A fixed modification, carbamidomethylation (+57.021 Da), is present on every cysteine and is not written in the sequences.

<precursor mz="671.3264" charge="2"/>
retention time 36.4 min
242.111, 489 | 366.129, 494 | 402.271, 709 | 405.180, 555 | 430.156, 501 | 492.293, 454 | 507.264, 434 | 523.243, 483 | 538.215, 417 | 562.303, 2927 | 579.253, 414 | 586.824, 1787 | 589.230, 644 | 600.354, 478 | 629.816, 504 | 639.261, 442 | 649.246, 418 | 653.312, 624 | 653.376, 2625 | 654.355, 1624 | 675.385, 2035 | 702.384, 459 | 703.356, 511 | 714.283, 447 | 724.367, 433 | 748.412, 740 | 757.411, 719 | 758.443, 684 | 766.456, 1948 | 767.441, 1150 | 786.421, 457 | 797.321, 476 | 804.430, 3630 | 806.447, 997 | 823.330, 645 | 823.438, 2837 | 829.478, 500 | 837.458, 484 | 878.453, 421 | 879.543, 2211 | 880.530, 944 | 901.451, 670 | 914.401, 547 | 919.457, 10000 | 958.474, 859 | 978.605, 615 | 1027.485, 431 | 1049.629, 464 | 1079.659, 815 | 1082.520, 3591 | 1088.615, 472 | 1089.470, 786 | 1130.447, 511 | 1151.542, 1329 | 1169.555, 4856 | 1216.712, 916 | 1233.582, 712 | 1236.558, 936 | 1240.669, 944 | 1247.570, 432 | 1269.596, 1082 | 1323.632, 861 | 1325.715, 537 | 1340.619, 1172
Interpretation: ATSYDEICAAIK
Reliability: very strong, 99%
Modifications: only the fixed ones; Chemical formula: C57H92N14O21S; Monoisotopic mass: 1340.6282 Da; Error: +7.5 ppm; Intensity explained: 44%; Bonds covered: 7 of 11; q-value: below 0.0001; Protein match: Glyceraldehyde-3-phosphate dehydrogenase (gap, A0A3M7L5I1); Residues: 252-263; Protein's organism: Chryseobacterium nematophagum; Measured neutral mass: 1340.638 Da
Annotation:
242.111, 489 [b3-H2O] | 366.129, 494 [internal-SYD] | 402.271, 709 [y4] | 405.180, 555 [b4-H2O] | 430.156, 501 [?] | 492.293, 454 [?] | 507.264, 434 [?] | 523.243, 483 [?] | 538.215, 417 [b5] | 562.303, 2927 [y5] | 579.253, 414 [?] | 586.824, 1787 [?] | 589.230, 644 [?] | 600.354, 478 [?] | 629.816, 504 [?] | 639.261, 442 [?] | 649.246, 418 [b6-H2O] | 653.312, 624 [?] | 653.376, 2625 [?] | 654.355, 1624 [?] | 675.385, 2035 [y6] | 702.384, 459 [?] | 703.356, 511 [?] | 714.283, 447 [?] | 724.367, 433 [?] | 748.412, 740 [?] | 757.411, 719 [?] | 758.443, 684 [?] | 766.456, 1948 [?] | 767.441, 1150 [?] | 786.421, 457 [y7-H2O] | 797.321, 476 [?] | 804.430, 3630 [y7] | 806.447, 997 [?] | 823.330, 645 [?] | 823.438, 2837 [?] | 829.478, 500 [?] | 837.458, 484 [?] | 878.453, 421 [?] | 879.543, 2211 [?] | 880.530, 944 [?] | 901.451, 670 [y8-H2O] | 914.401, 547 [?] | 919.457, 10000 [y8] | 958.474, 859 [?] | 978.605, 615 [?] | 1027.485, 431 [?] | 1049.629, 464 [?] | 1079.659, 815 [?] | 1082.520, 3591 [y9] | 1088.615, 472 [?] | 1089.470, 786 [?] | 1130.447, 511 [?] | 1151.542, 1329 [y10-H2O] | 1169.555, 4856 [y10] | 1216.712, 916 [?] | 1233.582, 712 [?] | 1236.558, 936 [?] | 1240.669, 944 [?] | 1247.570, 432 [?] | 1269.596, 1082 [?] | 1323.632, 861 [?] | 1325.715, 537 [?] | 1340.619, 1172 [?]

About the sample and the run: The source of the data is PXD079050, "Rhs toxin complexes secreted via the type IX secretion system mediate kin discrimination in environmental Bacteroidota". The sample was taken from Chryseobacterium nematophagum. Conditions of this sample: material: culture supernatant (secreted proteins); time: overnight culture; extract: TCA precipitation. Peptides were produced with trypsin as the protease. Spectra from timsTOF HT.